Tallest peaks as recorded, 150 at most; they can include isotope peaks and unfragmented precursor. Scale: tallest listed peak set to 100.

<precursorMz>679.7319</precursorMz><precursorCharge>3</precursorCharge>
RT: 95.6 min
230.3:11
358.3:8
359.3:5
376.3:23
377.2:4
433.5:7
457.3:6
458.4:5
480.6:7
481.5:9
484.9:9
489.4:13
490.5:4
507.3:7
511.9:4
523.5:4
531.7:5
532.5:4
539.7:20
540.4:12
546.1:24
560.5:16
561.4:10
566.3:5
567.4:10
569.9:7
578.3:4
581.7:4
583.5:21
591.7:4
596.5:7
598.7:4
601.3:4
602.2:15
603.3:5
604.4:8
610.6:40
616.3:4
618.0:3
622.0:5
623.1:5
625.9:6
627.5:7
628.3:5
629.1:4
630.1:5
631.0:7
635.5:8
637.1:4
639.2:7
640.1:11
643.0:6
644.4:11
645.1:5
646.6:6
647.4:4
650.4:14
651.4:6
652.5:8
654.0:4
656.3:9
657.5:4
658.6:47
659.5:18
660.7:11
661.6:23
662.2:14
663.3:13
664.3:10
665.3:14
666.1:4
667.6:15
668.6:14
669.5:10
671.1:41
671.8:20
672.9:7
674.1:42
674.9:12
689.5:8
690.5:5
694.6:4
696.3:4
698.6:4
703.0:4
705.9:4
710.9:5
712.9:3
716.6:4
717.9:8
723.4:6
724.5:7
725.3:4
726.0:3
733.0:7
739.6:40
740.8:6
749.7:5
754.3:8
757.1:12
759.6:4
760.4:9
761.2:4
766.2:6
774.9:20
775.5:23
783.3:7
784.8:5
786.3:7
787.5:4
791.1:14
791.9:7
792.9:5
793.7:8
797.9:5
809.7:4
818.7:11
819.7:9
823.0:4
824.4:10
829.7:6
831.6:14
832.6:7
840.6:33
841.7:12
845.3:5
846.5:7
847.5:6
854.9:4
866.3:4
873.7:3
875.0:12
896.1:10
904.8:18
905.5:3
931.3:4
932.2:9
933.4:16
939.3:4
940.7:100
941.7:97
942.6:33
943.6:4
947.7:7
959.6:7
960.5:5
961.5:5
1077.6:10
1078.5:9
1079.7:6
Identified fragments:
376.3	y1
489.4	y2
560.5	y3
689.5	y4
818.7	y5
717.9	y8^2
791.1	y9^2
840.6	y10^2
457.3	b2
604.4	b3
481.5	b4^2
546.1	b5^2
610.6	b6^2
674.9	b7^2
739.6	b8^2
774.9	b9^2
831.6	b10^2 or y10-18^2
377.2	y1 isotope
490.5	y2 isotope
Best match: [+229.1629]-QVFK[+229.1629]EEEEAIK[+229.1629] - near certain
Intensity explained: 19% | Bond coverage: 10 of 10 | Protein's organism: Homo sapiens | Precursor neutral mass: 2036.174 Da | Order taken from the database: none

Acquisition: The sample under study is from Homo sapiens. Digestion: trypsin. Fragment spectra were generated by CID and measured on Orbitrap Fusion Lumos. The fragment scans are low resolution (about ±0.5 m/z).